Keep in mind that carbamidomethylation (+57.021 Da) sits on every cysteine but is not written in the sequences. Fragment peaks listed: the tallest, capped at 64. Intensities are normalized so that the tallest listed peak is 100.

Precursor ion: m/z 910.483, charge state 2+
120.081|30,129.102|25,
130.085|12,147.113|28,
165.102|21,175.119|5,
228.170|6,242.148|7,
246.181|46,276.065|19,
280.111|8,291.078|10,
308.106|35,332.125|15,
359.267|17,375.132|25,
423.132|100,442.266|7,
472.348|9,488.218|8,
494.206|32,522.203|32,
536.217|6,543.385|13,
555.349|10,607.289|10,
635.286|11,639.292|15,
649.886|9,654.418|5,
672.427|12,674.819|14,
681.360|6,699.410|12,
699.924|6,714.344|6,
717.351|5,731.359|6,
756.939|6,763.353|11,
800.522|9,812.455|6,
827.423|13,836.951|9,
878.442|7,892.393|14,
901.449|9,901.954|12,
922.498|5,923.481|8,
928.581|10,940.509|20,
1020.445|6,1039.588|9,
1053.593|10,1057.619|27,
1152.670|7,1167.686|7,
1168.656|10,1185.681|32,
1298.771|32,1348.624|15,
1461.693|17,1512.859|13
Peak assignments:
| m/z | ion |
|---|---|
| 147.11 | y1 |
| 246.18 | y2 |
| 359.27 | y3 |
| 472.35 | y4 |
| 543.39 | y5 |
| 672.43 | y6 |
| 800.52 | y7 |
| 928.58 | y8 |
| 1057.62 | y9 |
| 1185.68 | y10 |
| 1298.77 | y11 |
| 649.89 | y11(2+) |
| 699.41 | y12(2+) |
| 1512.86 | y13 |
| 756.94 | y13(2+) |
| 836.95 | y14(2+) |
| 308.11 | b2 |
| 423.13 | b3 |
| 522.20 | b4 |
| 635.29 | b5 |
| 763.35 | b6 |
| 892.39 | b7 |
| 1020.45 | b8 |
| 639.29 | b10(2+) |
| 1348.62 | b11 |
| 674.82 | b11(2+) |
| 1461.69 | b12 |
| 731.36 | b12(2+) |
| 129.10 | y1-H2O |
| 130.09 | y1-NH3 |
| 228.17 | y2-H2O |
| 654.42 | y6-H2O |
| 1167.69 | y10-H2O |
| 1168.66 | y10-NH3 |
| 280.11 | a2 |
| 494.21 | a4 |
| 607.29 | a5 |
| 242.15 | int(LQ) |
| 276.07 | int(CD) |
| 375.13 | int(CDV) |
| 442.27 | int(KEAL) |
| 488.22 | int(CDVL) |
| 120.08 | imm(F) |
Top candidate: FCDVLQEQKEALIVK, probability 99%
Modified residues: only the fixed ones
Elemental formula: C81H134N20O25S
Calculated monoisotopic mass: 1818.9550 Da
Intensity explained: 80%
Residues the ladder does not order: none

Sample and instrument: Fragmentation method: HCD. These are synthetic peptides, not a digest.